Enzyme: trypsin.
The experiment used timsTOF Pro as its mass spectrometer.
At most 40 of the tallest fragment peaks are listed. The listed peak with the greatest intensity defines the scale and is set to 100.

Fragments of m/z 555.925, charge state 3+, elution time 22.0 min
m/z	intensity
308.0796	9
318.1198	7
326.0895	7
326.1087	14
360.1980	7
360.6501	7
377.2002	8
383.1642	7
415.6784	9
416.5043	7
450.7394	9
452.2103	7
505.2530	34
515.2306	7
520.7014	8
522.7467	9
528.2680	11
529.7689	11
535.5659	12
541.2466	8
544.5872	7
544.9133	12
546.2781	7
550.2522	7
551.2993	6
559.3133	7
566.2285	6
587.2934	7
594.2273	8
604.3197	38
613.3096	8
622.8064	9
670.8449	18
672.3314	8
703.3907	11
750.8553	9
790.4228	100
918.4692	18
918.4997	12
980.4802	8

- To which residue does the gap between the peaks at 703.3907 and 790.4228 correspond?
  Observed difference: 87.0321. Matching residue: serine (S). Residue mass: 87.0320.

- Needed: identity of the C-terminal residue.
  Arginine, symbol R.

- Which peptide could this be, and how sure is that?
  [Formyl]-HC[Carbamidomethyl]PSTHQSVVAVC[Carbamidomethyl]R, probability 85%

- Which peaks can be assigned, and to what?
  308.0796 b2-H2O+ | 318.1198 y2-NH3+ | 326.0895 b2+ | 450.7394 y8-H2O++ | 505.2530 y4+ | 528.2680 y9++ | 550.2522 precursor-NH3+++ | 587.2934 y5-NH3+ | 604.3197 y5+ | 613.3096 y11-H2O++ | 670.8449 y12++ | 703.3907 y6+ | 750.8553 y13++ | 790.4228 y7+ | 918.4692 y8+

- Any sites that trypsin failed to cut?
  Missed cleavages: none.